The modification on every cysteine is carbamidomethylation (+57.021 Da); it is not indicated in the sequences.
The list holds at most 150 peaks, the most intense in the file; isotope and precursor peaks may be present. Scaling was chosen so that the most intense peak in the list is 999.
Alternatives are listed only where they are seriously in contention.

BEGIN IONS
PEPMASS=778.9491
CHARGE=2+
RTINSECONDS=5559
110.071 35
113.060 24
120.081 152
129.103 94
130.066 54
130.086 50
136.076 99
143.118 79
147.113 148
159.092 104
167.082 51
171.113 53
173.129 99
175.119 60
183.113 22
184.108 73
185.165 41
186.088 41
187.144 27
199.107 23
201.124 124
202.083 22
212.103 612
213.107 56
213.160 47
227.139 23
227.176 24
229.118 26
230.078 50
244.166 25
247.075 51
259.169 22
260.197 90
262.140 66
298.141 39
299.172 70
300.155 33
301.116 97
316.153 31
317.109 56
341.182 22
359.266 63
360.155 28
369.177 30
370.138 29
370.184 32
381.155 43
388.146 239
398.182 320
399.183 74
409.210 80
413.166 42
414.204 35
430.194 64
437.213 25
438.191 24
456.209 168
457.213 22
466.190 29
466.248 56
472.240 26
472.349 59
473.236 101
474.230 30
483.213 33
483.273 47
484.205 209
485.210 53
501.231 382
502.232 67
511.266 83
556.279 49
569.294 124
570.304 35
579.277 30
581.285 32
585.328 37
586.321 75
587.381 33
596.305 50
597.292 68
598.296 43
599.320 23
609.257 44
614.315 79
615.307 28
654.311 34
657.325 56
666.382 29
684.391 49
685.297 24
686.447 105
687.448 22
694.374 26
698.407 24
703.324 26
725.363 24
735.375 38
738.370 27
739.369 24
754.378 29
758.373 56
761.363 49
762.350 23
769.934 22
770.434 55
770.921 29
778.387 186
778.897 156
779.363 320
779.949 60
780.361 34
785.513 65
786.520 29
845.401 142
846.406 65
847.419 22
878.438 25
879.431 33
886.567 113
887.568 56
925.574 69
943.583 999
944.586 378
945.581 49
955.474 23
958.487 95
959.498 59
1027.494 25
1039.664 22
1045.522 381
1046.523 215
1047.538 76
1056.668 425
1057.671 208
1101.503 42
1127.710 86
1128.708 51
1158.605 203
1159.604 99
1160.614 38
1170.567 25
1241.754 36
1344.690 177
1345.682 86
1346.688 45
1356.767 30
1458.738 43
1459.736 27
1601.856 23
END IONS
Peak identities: y1-H2O (129.103), y1-NH3 (130.086), int. IG-CO (143.118), y1 (147.113), int. IG (171.113), a2 (173.129), b2-H2O (183.113), int. IV-CO (185.165), int. NA (186.088), b2 (201.124), int. DN-CO (202.083), int. IV (213.160), int. DI (229.118), int. DN (230.078), y2 (260.197), b3-H2O (298.141), int. NAI (299.172), int. DNA (301.116), b3 (316.153), int. SDN (317.109), y3 (359.266), int. SDNA (388.146), b4-NH3 (413.166), b4 (430.194), y4 (472.349), a5 (473.236), b5-NH3 (484.205), b5-NH3 13C (485.210), b5 (501.231), b5 13C (502.232), a6 (586.321), y5 (587.381), b6-H2O (596.305), b6-NH3 (597.292), b6-NH3 13C (598.296), b6 (614.315), b7-NH3 (654.311), y6 (686.447), y6 13C (687.448), b8-H2O (754.378), p-NH3++ (770.434), y7 (785.513), y7 13C (786.520), y8 (886.567), y8 13C (887.568), y9-H2O (925.574), y9 (943.583), y9 13C (944.586), y9 13C2 (945.581), y10 (1056.668), y10 13C (1057.671), y11 (1127.710), y11 13C (1128.708), y12 (1241.754), y13 (1356.767)
Proposed peptides:
1) LSDNAIGTVVDIVLK - 99%
Formula: C69H121N17O23 | Precursor error: +1.0 ppm | Explained intensity: 47% | Backbone bonds with an ion: 13 of 14 | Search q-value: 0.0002 | Source protein: Decr-1.3 (WBGene00112153, A0A2A6B7G4) | Organism: Pristionchus pacificus | Observed mass: 1555.884 Da

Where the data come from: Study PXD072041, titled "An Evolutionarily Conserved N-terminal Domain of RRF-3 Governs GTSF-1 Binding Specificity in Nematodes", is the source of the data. Species in the dataset: Caenorhabditis briggsae and Pristionchus pacificus. Recorded for this sample: material: whole animals (gravid adults); genotype: wild type; treatment: IgG control (rabbit IgG); time: adult; extract: immunoprecipitation. The digest was prepared with trypsin. For these measurements the instrument was Q Exactive Plus and fragmentation was done by HCD.